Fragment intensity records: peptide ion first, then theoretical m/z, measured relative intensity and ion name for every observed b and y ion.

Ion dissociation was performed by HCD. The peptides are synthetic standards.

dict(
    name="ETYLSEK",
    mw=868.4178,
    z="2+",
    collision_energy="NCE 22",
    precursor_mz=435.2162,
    data=[(147.113,10,"y1"),(231.098,5,"b2"),(276.155,8,"y2"),(320.171,19,"y5²⁺"),(363.187,100,"y3"),(370.695,1,"y6²⁺"),(476.271,38,"y4"),(639.335,34,"y5"),(740.383,4,"y6")]
)

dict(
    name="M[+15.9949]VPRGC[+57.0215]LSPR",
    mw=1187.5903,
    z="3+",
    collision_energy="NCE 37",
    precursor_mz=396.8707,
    data=[(136.589,1,"y2²⁺"),(175.119,31,"y1"),(180.106,1,"y3²⁺"),(247.111,2,"b2"),(272.172,23,"y2"),(345.174,1,"y6²⁺"),(359.204,21,"y3"),(423.224,8,"y7²⁺"),(471.751,100,"y8²⁺"),(521.285,7,"y9²⁺"),(632.318,6,"y5"),(689.340,42,"y6"),(717.317,1,"b6"),(830.401,1,"b7")]
)

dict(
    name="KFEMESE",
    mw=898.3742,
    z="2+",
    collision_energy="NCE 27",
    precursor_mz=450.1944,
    data=[(148.060,100,"y1"),(235.092,70,"y2"),(276.171,5,"b2"),(333.152,1,"b5²⁺"),(364.135,2,"y3"),(376.668,2,"b6²⁺"),(405.213,18,"b3"),(495.176,2,"y4"),(536.254,19,"b4"),(624.218,1,"y5"),(665.296,37,"b5"),(752.328,20,"b6")]
)

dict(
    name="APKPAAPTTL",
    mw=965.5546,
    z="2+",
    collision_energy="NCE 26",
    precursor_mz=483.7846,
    data=[(132.102,77,"y1"),(169.097,15,"b2"),(233.150,100,"y2"),(297.192,14,"b3"),(418.237,41,"b9²⁺"),(431.250,35,"y4"),(465.282,17,"b5"),(536.319,71,"b6"),(670.377,13,"y7"),(734.420,61,"b8"),(835.467,52,"b9")]
)

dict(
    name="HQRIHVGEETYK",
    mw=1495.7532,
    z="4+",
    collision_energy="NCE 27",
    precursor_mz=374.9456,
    data=[(147.113,23,"y1"),(206.116,2,"y3²⁺"),(211.617,2,"b3²⁺"),(224.794,5,"b5³⁺"),(257.817,2,"b6³⁺"),(266.125,3,"b2"),(268.159,1,"b4²⁺"),(276.824,7,"b7³⁺"),(310.176,23,"y2"),(319.839,13,"b8³⁺"),(336.688,100,"b5²⁺"),(362.853,3,"b9³⁺"),(386.222,15,"b6²⁺"),(396.535,1,"b10³⁺"),(411.219,23,"y10³⁺"),(411.224,23,"y3"),(413.203,1,"y7²⁺"),(414.733,34,"b7²⁺"),(422.226,4,"b3"),(453.905,1,"y11³⁺"),(479.254,50,"b8²⁺"),(535.310,6,"b4"),(540.266,10,"y4"),(543.776,21,"b9²⁺"),(594.299,4,"b10²⁺"),(669.309,4,"y5"),(672.369,8,"b5"),(726.330,12,"y6"),(771.437,1,"b6")]
)

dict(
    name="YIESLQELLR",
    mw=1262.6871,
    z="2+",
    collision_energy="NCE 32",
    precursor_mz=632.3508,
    data=[(175.119,10,"y1"),(277.155,28,"b2"),(288.203,5,"y2"),(329.698,1,"y5²⁺"),(386.240,1,"y6²⁺"),(401.287,7,"y3"),(406.197,6,"b3"),(493.229,4,"b4"),(494.277,1,"y8²⁺"),(530.330,13,"y4"),(550.819,1,"y9²⁺"),(606.313,1,"b5"),(658.388,33,"y5"),(771.472,20,"y6"),(858.504,49,"y7"),(987.547,100,"y8"),(1100.631,7,"y9")]
)

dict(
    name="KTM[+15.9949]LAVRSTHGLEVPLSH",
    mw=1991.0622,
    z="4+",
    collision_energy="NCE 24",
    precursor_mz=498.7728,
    data=[(156.077,21,"y1"),(227.126,17,"y4²⁺"),(243.109,12,"y2"),(276.661,4,"y5²⁺"),(356.193,2,"y3"),(381.210,5,"b10³⁺"),(397.724,2,"y7²⁺"),(400.217,15,"b11³⁺"),(426.235,1,"y8²⁺"),(437.912,15,"b12³⁺"),(453.246,54,"y4"),(480.926,63,"b13³⁺"),(490.269,10,"b4"),(494.764,100,"y9²⁺"),(513.949,28,"b14³⁺"),(539.302,2,"y15³⁺"),(546.299,5,"b15³⁺"),(552.314,10,"y5"),(571.311,10,"b10²⁺"),(583.994,1,"b16³⁺"),(588.314,4,"y16³⁺"),(599.822,14,"b11²⁺"),(613.005,4,"b17³⁺"),(621.996,20,"y17³⁺"),(656.364,3,"b12²⁺"),(681.357,13,"y6"),(720.885,24,"b13²⁺"),(770.419,18,"b14²⁺"),(794.441,1,"y7"),(851.462,3,"y8")]
)

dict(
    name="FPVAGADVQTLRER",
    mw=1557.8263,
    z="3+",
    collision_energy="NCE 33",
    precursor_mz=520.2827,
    data=[(175.119,7,"y1"),(245.128,13,"b2"),(287.177,1,"y4²⁺"),(304.162,1,"y2"),(337.701,1,"y5²⁺"),(344.197,3,"b3"),(401.730,1,"y6²⁺"),(415.234,2,"b4"),(451.264,28,"y7²⁺"),(460.263,1,"y3"),(472.255,1,"b5"),(508.778,3,"y8²⁺"),(543.293,1,"b6"),(544.296,3,"y9²⁺"),(572.807,30,"y10²⁺"),(608.326,100,"y11²⁺"),(628.343,1,"b12²⁺"),(657.860,58,"y12²⁺"),(674.394,1,"y5"),(706.386,13,"y13²⁺"),(802.453,1,"y6"),(901.521,1,"y7"),(1016.548,1,"y8"),(1087.585,1,"y9"),(1144.607,1,"y10"),(1215.644,1,"y11"),(1255.679,1,"b12")]
)